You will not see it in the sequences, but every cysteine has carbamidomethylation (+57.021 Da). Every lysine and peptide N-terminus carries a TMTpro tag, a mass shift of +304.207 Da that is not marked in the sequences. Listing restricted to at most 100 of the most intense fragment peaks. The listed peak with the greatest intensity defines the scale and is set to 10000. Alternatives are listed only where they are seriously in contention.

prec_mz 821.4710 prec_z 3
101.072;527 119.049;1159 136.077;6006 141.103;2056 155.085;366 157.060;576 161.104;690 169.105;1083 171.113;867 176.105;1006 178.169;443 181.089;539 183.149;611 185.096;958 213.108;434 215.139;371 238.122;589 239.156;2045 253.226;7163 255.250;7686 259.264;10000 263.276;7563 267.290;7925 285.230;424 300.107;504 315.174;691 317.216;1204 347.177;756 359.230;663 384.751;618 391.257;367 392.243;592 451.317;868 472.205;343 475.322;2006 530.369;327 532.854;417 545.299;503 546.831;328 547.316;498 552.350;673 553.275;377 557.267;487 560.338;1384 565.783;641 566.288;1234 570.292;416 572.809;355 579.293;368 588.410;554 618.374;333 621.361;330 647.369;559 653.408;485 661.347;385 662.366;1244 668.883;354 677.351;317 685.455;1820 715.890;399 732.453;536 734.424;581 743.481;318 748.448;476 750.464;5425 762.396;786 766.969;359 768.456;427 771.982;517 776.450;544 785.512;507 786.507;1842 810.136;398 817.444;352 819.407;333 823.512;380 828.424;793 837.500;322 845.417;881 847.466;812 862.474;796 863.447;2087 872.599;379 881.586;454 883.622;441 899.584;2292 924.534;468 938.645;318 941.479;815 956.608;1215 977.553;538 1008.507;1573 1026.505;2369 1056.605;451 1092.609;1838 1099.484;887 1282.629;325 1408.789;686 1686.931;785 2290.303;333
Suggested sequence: GIPLTLGPTSEPASSPTTK, secure
Mods: only the fixed ones
Formula: C97[13C]14H186N22[15N]4O35
Calculated mass: 2461.3925 Da
Precursor mass error: -0.5 ppm
Cleavages seen: 11 of 18
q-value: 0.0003
Protein match: Phosphatase and actin regulator 4 (Phactr4, A0A8C2MU50)
Protein positions: 307-325
Protein's organism: Cricetulus griseus
Neutral mass: 2461.391 Da
Residues whose order the peaks leave open: G1-I2, P3-L4, P8-E11, P12-A13
Annotated peaks:
y4	750.46
b6	899.58
b2	475.32
b5	786.51
y8	1092.61
b4	685.46
b7	956.61
y1	451.32
y7-H2O	977.55
y4-H2O	732.45
y3	653.41
y6	924.53
b6-H2O	881.59
y5	837.50

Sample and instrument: Taxon: Cricetulus griseus. Sample details: run type: fraction series; strain: CHO-K1 GS; material: cells; extract: tryptic peptides, high pH reversed-phase fraction; fraction: fraction 3. Protease used: trypsin. The mass spectrometer used for acquisition was timsTOF Pro.